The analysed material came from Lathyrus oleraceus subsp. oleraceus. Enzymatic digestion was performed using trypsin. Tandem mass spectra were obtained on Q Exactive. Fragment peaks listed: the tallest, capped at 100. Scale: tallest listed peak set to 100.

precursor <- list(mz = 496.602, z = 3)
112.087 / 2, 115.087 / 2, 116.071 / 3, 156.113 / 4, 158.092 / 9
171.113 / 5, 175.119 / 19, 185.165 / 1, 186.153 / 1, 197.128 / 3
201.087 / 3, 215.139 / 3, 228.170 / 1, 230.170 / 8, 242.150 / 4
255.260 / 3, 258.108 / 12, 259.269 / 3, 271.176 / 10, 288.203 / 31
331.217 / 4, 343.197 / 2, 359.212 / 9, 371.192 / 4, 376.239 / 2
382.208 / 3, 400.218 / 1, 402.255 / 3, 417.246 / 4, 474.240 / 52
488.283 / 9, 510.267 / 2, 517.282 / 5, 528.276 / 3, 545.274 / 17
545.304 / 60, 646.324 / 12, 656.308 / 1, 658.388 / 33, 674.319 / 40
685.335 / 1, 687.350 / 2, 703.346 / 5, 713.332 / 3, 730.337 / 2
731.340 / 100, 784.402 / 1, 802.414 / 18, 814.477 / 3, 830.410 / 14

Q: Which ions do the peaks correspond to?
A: 112.09 immonium R-NH3 | 158.09 y1-NH3+ | 171.11 internal IG | 175.12 y1+ | 201.09 internal AE | 230.17 whole tag | 242.15 internal IGA | 258.11 internal AEG | 271.18 y2-NH3+ | 288.20 y2+ | 331.22 a1+ | 359.21 b1+ | 371.19 internal IGAE | 400.22 y3-NH3+ | 417.25 y3+ | 474.24 b2+ | 488.28 y4+ | 517.28 a3+ | 528.28 y5-NH3+ | 545.27 b3+ | 545.30 y5+ | 646.32 a4+ | 656.31 b4-H2O+ | 658.39 y6+ | 674.32 b4+ | 703.35 a5+ | 713.33 b5-H2O+ | 731.34 b5+ | 802.41 a6+ | 814.48 y8+ | 830.41 b6+

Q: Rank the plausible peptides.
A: (+229.16)-EDAEGVIGAELR, probability 0.99

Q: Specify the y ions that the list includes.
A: y1, y2, y3, y4, y5, y6 and y8.

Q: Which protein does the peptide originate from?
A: SMP domain-containing protein (KIW84_061670, A0A9D4W6B4, Pisum sativum), residues 224 to 235.

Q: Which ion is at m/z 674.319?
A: That peak, m/z 674.319, is b4+: the first 4 residues (EDAE), charge 1+.